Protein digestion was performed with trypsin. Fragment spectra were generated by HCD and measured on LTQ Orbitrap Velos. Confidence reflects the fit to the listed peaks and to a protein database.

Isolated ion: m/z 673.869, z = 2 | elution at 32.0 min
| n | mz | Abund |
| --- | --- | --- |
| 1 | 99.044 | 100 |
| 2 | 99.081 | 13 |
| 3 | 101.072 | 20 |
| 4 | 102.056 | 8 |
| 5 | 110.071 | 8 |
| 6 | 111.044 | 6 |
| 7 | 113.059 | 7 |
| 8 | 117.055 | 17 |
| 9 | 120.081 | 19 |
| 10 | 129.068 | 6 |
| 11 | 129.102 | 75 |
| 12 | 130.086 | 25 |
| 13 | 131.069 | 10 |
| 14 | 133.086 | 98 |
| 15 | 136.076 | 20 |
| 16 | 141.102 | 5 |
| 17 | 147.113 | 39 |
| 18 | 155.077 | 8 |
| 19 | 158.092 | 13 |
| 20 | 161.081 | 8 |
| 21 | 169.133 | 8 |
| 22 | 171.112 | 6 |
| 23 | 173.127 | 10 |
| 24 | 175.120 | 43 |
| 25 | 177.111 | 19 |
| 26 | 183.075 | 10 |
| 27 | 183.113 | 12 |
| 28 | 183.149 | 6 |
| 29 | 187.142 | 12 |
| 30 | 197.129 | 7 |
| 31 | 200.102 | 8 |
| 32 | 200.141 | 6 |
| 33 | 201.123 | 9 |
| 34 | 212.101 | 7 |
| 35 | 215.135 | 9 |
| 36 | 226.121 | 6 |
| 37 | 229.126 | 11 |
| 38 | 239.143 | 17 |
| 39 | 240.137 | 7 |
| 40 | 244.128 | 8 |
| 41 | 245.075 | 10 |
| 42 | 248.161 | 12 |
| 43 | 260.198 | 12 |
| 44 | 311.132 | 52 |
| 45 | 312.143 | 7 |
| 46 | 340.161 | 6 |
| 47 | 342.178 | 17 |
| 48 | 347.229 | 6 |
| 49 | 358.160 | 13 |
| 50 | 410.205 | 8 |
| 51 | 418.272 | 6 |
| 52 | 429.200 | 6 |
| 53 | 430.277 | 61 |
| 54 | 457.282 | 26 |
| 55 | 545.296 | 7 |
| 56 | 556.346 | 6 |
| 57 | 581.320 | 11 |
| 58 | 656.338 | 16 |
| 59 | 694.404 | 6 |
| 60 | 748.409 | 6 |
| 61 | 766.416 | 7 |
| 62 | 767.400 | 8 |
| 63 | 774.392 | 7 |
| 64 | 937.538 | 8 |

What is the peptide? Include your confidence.
(pyro)-QAQVDKLYASLK, probability 0.99

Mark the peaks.
147.11 (y1), 260.20 (y2), 347.23 (y3), 418.27 (y4), 581.32 (y5), 694.40 (y6), 937.54 (y8), 183.08 (b2), 311.13 (b3), 410.21 (b4), 766.42 (b7), 129.10 (y1-H2O), 130.09 (y1-NH3), 748.41 (b7-H2O), 101.07 (immonium Q), 136.08 (immonium Y)